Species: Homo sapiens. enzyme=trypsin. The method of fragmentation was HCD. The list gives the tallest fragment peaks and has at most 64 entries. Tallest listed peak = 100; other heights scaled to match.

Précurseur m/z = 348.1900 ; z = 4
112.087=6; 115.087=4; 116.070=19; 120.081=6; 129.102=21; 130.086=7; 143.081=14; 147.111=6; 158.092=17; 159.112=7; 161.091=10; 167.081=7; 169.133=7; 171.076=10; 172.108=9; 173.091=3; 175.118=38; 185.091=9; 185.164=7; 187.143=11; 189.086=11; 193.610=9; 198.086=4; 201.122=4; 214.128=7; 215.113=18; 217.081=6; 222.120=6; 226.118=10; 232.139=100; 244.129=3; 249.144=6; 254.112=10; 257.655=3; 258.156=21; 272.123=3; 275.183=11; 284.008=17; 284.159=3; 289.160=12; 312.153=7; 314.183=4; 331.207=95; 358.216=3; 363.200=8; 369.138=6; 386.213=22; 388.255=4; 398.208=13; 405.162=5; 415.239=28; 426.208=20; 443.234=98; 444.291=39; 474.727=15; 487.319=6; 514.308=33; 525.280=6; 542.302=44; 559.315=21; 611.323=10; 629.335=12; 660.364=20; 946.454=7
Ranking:
#1 RTQGVSTTDLVGR: 0.99
Modifications: none; Elemental formula: C56H100N20O21; Precursor error: -4.5 ppm; Share of listed intensity explained: 73%; Cleavages seen: 11 of 12; Neutral mass: 1388.731 Da; Stretches of unproven order: R1-T2
Labelled peaks:
112.09  immonium R-NH3
158.09  y_1-NH3
161.09  int ST-CO
171.08  int ST-H2O
175.12  y_1
189.09  int ST
193.61  b_3^2+
214.13  y_2-H2O
215.11  y_2-NH3
217.08  int TD
222.12  b_4^2+
226.12  int GVS-H2O
232.14  y_2
244.13  int GVS
258.16  b_2
314.18  y_3-NH3
331.21  y_3
358.22  a_3
386.21  b_3
405.16  int STTD
415.24  a_4
426.21  b_4-NH3
443.23  b_4
444.29  y_4
514.31  a_5
525.28  b_5-NH3
542.30  b_5
559.32  y_5
611.32  b_6-H2O
629.34  b_6
660.36  y_6
946.45  b_9